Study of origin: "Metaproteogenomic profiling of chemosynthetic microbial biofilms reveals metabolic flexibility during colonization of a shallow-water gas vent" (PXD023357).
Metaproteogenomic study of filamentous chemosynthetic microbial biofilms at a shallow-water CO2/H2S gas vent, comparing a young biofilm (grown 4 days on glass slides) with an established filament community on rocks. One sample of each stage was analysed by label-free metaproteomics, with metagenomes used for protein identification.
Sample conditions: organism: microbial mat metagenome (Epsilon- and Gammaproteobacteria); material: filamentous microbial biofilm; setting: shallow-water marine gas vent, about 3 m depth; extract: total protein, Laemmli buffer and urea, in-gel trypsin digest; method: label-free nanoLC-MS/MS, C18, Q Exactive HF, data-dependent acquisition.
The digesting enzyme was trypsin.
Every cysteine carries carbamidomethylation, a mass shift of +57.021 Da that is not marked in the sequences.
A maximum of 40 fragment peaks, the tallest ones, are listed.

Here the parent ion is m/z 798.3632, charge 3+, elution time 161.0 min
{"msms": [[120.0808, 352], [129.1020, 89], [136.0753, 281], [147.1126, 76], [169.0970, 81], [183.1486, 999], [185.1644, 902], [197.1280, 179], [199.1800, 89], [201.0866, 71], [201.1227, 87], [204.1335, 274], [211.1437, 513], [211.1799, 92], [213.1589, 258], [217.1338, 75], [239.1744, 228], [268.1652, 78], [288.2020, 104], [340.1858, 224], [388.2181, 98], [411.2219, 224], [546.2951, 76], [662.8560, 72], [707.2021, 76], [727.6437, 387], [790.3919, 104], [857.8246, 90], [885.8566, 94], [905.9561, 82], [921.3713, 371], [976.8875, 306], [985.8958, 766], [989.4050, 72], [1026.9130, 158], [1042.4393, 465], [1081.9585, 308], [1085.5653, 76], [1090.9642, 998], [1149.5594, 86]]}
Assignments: y1 (147.1126), y2 (204.1335), y8 (790.3919), y16^2 (885.8566), y17^2 (921.3713), y18^2 (985.8958), y19^2 (1042.4393), y20^2 (1090.9642), y20^3 (727.6437), b2 (213.1589), y1-H2O (129.1020), y18-H2O^2 (976.8875), y20-H2O^2 (1081.9585), a2 (185.1644), int. LP-CO (183.1486), int. EA (201.0866), int. SL (201.1227), int. LP (211.1437), int. PIE (340.1858), int. PIEA (411.2219), imm Y (136.0753)
Peptide call: VLPIEAYGIEMMSMGSLAEEGK, carrying a calcium ion in place of two protons (+37.947 Da) at an undetermined site (40%)
Neutral mass: 2392.068 Da